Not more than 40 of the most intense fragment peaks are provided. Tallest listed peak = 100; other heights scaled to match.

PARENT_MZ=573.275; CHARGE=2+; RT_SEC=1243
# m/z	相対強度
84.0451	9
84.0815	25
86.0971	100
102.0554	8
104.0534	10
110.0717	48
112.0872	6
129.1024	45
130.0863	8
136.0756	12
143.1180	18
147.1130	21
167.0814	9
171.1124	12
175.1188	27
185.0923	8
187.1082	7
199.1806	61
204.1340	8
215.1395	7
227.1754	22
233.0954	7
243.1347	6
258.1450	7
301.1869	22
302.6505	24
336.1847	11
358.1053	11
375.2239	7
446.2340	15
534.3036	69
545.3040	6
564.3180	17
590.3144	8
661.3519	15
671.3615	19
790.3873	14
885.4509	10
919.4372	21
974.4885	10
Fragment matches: y(1) 175.1188 | y(4) 534.3036 | y(5) 671.3615 | y(5)^2+ 336.1847 | y(7) 885.4509 | b(3)-18 358.1053 | a(1) 102.0554 | a(2) 233.0954 | imm. E-18 84.0451 | imm. M 104.0534 | imm. H 110.0717 | imm. R-17 112.0872 | imm. Y 136.0756
Ranked matches: {"EMDVHPYVR": 0.99}
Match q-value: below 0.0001 | Stretches of unproven order: E1-M2, D3-V4, P6-V8

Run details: Sampled organism(s): Echinococcus multilocularis. Sample conditions: material: metacestode vesicle tissue; method: nanoLC C18, Q Exactive, data-dependent label-free. Digestion was done with trypsin. Fragmentation type: HCD.